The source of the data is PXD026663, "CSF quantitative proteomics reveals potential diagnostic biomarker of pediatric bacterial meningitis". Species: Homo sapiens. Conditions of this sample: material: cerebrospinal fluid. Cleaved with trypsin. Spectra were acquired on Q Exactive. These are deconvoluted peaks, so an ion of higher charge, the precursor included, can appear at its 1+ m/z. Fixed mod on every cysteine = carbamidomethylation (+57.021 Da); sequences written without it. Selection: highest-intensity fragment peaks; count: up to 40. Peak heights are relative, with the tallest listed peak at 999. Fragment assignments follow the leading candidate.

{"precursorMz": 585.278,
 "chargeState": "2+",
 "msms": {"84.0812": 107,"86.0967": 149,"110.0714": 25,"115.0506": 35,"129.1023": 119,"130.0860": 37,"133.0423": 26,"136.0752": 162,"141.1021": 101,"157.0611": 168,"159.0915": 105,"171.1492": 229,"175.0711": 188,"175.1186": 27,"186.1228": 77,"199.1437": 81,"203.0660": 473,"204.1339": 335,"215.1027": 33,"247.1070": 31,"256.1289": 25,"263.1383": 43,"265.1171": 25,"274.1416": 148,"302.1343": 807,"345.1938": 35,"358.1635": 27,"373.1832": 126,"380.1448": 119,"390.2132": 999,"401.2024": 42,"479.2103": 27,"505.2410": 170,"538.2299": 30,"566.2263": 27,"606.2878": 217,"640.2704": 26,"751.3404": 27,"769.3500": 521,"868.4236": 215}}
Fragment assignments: no assignments
Suggested sequence: unknown
Measured neutral mass: 1168.541 Da